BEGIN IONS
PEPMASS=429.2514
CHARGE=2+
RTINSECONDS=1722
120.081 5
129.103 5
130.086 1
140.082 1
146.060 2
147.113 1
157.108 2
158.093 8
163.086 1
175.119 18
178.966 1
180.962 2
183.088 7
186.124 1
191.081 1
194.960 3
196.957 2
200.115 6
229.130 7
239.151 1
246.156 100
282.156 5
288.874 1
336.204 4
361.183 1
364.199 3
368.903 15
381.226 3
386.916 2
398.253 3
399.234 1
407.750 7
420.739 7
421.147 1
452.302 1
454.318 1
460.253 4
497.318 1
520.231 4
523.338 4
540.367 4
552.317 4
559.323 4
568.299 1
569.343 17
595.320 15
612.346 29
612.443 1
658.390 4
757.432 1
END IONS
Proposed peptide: [Carbamyl]-RVVVDAR
Est. probability: 0.90
Modifications: carbamylation on the N-terminus
Elemental formula: C35H64N14O11
Share of listed intensity explained: 66%
Measured neutral mass: 856.488 Da
Fragment annotation:
175.12	y1
246.16	y2
361.18	y3
460.25	y4
559.32	y5
658.39	y6
200.12	b1
398.25	b3
497.32	b4
612.35	b5
157.11	y1-H2O
158.09	y1-NH3
229.13	y2-NH3
282.16	b2-NH3
381.23	b3-NH3
595.32	b5-NH3
420.74	prec-NH3^2

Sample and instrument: Material from Arabidopsis thaliana was analysed. The sample: material: seedlings; genotype: expressing LTi6b-GFP; treatment: control bait LTi6b-GFP; time: 10 days old; extract: GFP-Trap immunoprecipitation, on-bead trypsin digest. The peptides result from digestion with trypsin. The measurements used Q Exactive as the mass spectrometer and HCD for fragmentation.